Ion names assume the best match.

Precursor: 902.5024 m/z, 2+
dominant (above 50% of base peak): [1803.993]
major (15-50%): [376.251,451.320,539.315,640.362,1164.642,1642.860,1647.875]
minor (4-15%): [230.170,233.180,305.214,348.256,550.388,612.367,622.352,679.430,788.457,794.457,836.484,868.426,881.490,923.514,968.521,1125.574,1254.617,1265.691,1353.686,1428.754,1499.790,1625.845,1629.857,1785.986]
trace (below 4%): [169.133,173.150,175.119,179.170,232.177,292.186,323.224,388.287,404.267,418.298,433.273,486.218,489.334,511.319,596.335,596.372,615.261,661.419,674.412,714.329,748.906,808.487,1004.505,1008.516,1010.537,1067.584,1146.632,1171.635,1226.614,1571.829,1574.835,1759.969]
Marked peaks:
451.320 y1+
550.388 y2+
679.430 y3+
794.457 y4+
881.490 y5+
968.521 y6+
1067.584 y7+
1164.642 y8+
1265.691 y9+
1428.754 y10+
376.251 b1+
539.315 b2+
640.362 b3+
836.484 b5+
923.514 b6+
1125.574 b8+
1254.617 b9+
1353.686 b10+
661.419 y3-H2O+
1146.632 y8-H2O+
622.352 b3-H2O+
348.256 a1+
511.319 a2+
612.367 a3+
808.487 a5+
1226.614 a9+
1803.993 prec+
486.218 int PVSSD
615.261 int PVSSDE
305.214 whole tag
Call: (+304.21)-AYTPVSSDEVK(+304.21) (99%)
Molecular formula: C68[13C]14H132N14[15N]4O26
Explained intensity: 68%
Bond coverage: 10 of 10
Protein match: NADH-cytochrome b5 reductase (LOC103068153, A0A9F2KVQ5)
Organism: Python bivittatus
Order not fixed by the main ion series: none

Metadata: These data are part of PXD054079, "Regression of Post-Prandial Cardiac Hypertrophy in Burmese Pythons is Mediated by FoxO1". Biological source: Python bivittatus. Sample conditions: material: heart ventricle tissue; mixed: pooled feeding timepoints (TMT multiplex). Protease: trypsin. Measured on Q Exactive HF-X. Fragment peaks have been charge-reduced to 1+ wherever their charge could be determined.